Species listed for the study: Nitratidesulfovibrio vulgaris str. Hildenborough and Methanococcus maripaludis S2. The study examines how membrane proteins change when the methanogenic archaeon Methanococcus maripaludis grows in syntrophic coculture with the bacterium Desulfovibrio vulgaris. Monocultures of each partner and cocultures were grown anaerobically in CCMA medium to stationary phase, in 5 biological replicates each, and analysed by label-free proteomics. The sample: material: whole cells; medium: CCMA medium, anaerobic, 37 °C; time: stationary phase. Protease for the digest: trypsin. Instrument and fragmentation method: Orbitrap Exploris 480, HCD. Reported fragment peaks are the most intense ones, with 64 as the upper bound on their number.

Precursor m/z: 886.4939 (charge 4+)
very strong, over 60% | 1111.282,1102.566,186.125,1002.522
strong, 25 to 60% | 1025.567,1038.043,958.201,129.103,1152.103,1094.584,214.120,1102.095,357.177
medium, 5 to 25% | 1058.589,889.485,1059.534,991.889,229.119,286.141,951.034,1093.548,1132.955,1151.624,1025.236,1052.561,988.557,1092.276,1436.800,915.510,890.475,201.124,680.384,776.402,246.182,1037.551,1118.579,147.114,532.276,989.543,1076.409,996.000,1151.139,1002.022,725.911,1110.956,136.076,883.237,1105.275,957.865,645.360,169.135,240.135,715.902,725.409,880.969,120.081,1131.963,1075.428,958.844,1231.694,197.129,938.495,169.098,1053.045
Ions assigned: 120.081 is imm F, 129.103 is y1-H2O, 136.076 is imm Y, 147.114 is y1, 186.125 is a2, 201.124 is y2-NH3, 214.120 is b2, 725.409 is y12(2+), 725.911 is y12(2+) 13C, 1132.955 is b31(3+)
Best candidate: NVGTVTTPVTLRPLVSDLDDLPFIDRDIVYAK
P(correct): 60%
Neutral mass: 3541.946 Da
Likely co-fragmented peptide: VEEGSKIFVEKLASEAGSEIVIDKVLMLGGGDVK (4+), giving 229.119 is b2, 246.182 is y2, 532.276 is y6, 645.360 is y7, 776.402 is y8, 889.485 is y9, 1118.579 is b10